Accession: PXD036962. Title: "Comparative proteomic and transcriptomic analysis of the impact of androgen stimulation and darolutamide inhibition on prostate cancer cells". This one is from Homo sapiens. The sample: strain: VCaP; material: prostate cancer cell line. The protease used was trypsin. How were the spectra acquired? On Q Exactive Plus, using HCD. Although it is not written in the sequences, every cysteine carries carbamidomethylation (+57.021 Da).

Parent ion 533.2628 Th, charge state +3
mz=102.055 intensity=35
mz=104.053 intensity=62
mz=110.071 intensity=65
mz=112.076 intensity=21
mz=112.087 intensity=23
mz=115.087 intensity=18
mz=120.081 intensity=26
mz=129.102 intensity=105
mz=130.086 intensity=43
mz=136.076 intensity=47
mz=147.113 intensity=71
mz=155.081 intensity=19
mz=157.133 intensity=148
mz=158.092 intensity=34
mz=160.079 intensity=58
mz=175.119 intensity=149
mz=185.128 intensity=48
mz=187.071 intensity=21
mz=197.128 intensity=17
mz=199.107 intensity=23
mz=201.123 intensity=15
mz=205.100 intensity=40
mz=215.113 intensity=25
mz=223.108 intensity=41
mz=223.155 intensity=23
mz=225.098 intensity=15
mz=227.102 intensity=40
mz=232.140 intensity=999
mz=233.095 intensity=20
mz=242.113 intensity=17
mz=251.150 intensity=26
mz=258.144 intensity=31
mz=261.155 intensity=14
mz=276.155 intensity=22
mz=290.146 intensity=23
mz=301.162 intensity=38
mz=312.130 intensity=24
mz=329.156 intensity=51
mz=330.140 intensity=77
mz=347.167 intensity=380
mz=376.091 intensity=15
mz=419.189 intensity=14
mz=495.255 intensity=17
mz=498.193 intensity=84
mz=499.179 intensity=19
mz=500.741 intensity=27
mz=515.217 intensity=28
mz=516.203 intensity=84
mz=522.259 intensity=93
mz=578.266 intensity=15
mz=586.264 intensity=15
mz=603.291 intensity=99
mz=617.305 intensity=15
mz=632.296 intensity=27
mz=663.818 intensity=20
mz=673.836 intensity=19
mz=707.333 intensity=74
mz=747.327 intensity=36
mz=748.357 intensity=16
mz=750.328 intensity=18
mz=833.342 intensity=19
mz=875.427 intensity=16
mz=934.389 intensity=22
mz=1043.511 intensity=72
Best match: ALSGPEPAKDNVEDR (very likely)
PTMs: none; Elemental formula: C66H108N20O26; Mass error: -4.9 ppm; Explained intensity: 23%; Taxon: Homo sapiens; Precursor neutral mass: 1596.767 Da
Fragment ions:
y1 175.119
a2 157.133
y9^2 522.259
y13^2 707.333
y9 1043.511
b2 185.128
y6 747.327
E immonium 102.055
y1-NH3 158.092
int(LSG) 258.144
y5 632.296
y2 290.146
R-NH3 immonium 112.087
y12^2 663.818
int(SGP) 242.113
y7 875.427
y10-NH3^2 578.266
y3 419.189